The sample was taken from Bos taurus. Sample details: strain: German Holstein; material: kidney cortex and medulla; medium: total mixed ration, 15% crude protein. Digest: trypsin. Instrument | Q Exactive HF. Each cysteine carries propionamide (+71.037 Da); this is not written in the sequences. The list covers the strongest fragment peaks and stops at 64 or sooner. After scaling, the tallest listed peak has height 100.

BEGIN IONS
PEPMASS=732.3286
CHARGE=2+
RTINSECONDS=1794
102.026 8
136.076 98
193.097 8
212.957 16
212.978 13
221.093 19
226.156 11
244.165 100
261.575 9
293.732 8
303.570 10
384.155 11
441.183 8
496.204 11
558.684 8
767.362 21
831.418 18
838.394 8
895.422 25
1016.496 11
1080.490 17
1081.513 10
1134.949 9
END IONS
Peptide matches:
1) YGYGQGAGTLSM(ox)DK (0.99)
Calculated monoisotopic mass: 1462.6398 Da | Matched intensity: 56% | Cleavages seen: 7 of 13 | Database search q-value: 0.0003 | Measured neutral mass: 1462.643 Da | Peptide ends: one end was not made by the enzyme | Stretches of unproven order: Y1-G2, G8-L10, S11-K14
Explained peaks:
y(4)+	496.204
y(7)+	767.362
y(8)+	838.394
y(9)+	895.422
y(11)+	1080.490
b(2)+	221.093
b(3)+	384.155
b(4)+	441.183
y(9)-CH4SO+	831.418
y(11)-CH4SO+	1016.496
a(2)+	193.097
imm Y	136.076